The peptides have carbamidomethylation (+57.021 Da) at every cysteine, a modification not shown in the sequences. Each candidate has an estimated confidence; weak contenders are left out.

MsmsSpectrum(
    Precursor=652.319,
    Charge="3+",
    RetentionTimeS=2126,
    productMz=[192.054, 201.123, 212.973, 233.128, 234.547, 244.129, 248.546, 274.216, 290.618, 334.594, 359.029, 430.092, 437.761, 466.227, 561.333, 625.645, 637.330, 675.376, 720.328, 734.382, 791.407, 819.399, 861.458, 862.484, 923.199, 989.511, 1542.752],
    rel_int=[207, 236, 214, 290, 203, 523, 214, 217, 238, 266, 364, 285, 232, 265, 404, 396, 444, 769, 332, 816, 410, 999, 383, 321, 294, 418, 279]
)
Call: LRDDYGVM(+15.99)QWNATTLR (0.90)
Formula: C84H131N25O27S | Calculated monoisotopic mass: 1953.9367 Da | Matched intensity: 37% | Observed mass: 1953.935 Da | Order taken from the database: L1-G6, A12-R16
Explained peaks: 561.33 (y(5)) | 675.38 (y(6) +N) | 861.46 (y(7) +W) | 989.51 (y(8) +Q) | 720.33 (b(6)) | 819.40 (b(7) +V) | 791.41 (a(7))

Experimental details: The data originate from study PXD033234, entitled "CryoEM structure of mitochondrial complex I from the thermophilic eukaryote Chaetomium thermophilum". The sample analysed here came from Thermochaetoides thermophila. Conditions of this sample: material: purified mitochondrial complex I. The enzyme used for digestion was trypsin. For these measurements the instrument was Orbitrap Fusion Lumos and fragmentation was done by HCD.